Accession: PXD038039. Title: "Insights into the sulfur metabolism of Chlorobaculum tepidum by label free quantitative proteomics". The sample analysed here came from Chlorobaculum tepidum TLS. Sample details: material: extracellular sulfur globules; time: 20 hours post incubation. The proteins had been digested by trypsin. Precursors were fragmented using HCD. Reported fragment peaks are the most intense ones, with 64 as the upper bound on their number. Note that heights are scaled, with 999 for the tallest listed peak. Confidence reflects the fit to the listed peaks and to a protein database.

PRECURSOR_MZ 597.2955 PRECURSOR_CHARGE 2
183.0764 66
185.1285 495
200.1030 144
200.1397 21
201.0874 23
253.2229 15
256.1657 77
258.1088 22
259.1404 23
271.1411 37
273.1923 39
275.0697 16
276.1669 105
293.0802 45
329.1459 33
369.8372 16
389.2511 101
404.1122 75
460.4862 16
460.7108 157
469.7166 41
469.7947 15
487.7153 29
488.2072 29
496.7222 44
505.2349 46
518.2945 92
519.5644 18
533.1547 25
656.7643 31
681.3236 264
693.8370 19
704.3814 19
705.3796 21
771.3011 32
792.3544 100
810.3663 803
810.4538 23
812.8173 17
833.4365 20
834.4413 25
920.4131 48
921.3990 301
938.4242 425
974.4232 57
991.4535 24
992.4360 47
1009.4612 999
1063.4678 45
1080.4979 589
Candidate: IAAQEM[Dioxidation]ELTR (0.90)
Mods: dioxidation on M6 | Mass error: +0.6 ppm | Cleavages seen: 8 of 9 | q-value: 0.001 | From protein: Transcriptional regulator (CT1571, Q8KC55) | Protein positions: 270-279 | Residues the ladder does not order: T9-R10
Assigned peaks: 276.1669 y2 +TR; 389.2511 y3 +L; 518.2945 y4 +E; 681.3236 y5 +M[Dioxidation]; 810.3663 y6 +E; 938.4242 y7 +Q; 469.7166 y7²⁺; 1009.4612 y8 +A; 505.2349 y8²⁺; 1080.4979 y9 +A; 185.1285 b2 +IA; 256.1657 b3 +A; 259.1404 y2-NH3; 792.3544 y6-H2O; 920.4131 y7-H2O; 921.3990 y7-NH3; 460.7108 y7-H2O²⁺; 991.4535 y8-H2O; 992.4360 y8-NH3; 496.7222 y8-NH3²⁺; 1063.4678 y9-NH3; 200.1030 AQ internal; 258.1088 QE internal; 271.1411 AAQ internal; 275.0697 EM[Dioxidation]-H2O internal; 293.0802 EM[Dioxidation] internal; 329.1459 AQE internal